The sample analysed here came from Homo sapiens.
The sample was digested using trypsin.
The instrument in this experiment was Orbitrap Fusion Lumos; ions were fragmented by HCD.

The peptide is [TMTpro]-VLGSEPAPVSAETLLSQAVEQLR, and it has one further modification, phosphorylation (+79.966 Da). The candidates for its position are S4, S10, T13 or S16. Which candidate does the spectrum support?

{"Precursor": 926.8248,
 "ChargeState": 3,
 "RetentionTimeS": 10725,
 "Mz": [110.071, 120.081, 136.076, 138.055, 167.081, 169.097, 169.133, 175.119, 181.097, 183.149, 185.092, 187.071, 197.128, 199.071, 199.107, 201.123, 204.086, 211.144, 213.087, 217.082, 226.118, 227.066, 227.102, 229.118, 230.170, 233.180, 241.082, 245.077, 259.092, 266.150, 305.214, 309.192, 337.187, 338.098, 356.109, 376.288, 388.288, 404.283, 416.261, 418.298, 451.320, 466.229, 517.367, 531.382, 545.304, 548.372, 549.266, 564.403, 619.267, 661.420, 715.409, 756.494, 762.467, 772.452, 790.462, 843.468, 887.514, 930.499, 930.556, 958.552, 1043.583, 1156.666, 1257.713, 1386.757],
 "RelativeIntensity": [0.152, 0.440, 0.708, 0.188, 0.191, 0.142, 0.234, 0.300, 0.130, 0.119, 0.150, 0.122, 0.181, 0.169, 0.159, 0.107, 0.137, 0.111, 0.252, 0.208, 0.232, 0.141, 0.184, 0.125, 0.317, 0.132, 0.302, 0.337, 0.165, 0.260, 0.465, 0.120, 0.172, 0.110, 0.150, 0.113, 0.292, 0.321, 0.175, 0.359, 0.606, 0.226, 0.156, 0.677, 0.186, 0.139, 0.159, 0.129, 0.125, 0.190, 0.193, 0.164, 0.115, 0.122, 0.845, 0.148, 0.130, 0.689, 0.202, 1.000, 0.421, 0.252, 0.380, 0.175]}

Position of the modification: S10. Written out: [TMTpro]-VLGSEPAPVS[Phospho]AETLLSQAVEQLR. A modification at S10 accounts for y11 at 1257.713 and y12 at 1386.757, whereas one at T13 does not. It is S10, and not S4, that fits b4 at 661.420, b5 at 790.462 and b7 at 958.552. With the modification on S10 there is a fit to y8 at 930.499, y9 at 1043.583 and y11 at 1257.713; with it on S16 there is not.

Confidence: 0.99
Peaks accounted for:
| m/z | ion |
|---|---|
| 175.12 | y1 |
| 416.26 | y3 |
| 545.30 | y4 |
| 715.41 | y6 |
| 843.47 | y7 |
| 930.50 | y8 |
| 1043.58 | y9 |
| 1156.67 | y10 |
| 1257.71 | y11 |
| 1386.76 | y12 |
| 404.28 | b1 |
| 517.37 | b2 |
| 661.42 | b4 |
| 790.46 | b5 |
| 887.51 | b6 |
| 958.55 | b7 |
| 772.45 | b5-H2O |
| 376.29 | a1 |
| 762.47 | a5 |
| 930.56 | a7 |
| 266.15 | internal PAP |
| 305.21 | tag ion |